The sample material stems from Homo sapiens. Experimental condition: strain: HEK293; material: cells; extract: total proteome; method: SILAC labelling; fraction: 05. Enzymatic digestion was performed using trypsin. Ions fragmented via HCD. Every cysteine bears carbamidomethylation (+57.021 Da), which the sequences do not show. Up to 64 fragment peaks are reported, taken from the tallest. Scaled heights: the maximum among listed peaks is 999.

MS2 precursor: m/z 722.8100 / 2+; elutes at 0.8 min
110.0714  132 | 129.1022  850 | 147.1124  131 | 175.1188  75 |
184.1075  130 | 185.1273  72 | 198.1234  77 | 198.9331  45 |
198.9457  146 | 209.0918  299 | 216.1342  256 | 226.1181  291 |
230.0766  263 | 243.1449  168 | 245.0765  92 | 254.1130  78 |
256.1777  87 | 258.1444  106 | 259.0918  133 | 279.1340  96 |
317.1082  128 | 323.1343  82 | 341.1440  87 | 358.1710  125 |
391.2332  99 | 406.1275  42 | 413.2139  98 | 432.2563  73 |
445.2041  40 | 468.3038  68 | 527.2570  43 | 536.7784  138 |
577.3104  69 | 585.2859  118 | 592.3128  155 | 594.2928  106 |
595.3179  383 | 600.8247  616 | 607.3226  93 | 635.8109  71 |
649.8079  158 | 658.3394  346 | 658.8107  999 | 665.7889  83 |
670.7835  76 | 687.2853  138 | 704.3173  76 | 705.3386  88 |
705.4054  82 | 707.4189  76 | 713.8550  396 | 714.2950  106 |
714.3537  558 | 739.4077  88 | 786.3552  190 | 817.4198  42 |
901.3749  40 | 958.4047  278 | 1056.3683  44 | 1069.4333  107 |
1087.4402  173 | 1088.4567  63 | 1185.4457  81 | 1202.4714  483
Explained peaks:
147.1124: y1 +K
413.2139: y3 +HE
527.2570: y4 +N
687.2853: y5 +C
786.3552: y6 +V
901.3749: y7 +D
958.4047: y8 +G
1087.4402: y9 +E
1202.4714: y10 +D
665.7889: y11^2 +K
243.1449: b2 +NK
358.1710: b3 +D
129.1022: y1-H2O
258.1444: y2-H2O
1069.4333: y9-H2O
1185.4457: y10-NH3
226.1181: b2-NH3
341.1440: b3-NH3
714.2950: p-NH3^2
110.0714: imm H
Proposed sequence: NKDEGDVCNHEK (prob. 99%)
Elemental formula: C56H89N19O24S
Precursor mass error: +0.4 ppm
Source protein: Calcium uptake protein 1, mitochondrial (MICU1, Q9BPX6)
Protein positions: 76-87
Organism: Homo sapiens
Observed mass: 1443.605 Da
Order not shown by the fragments: H10-E11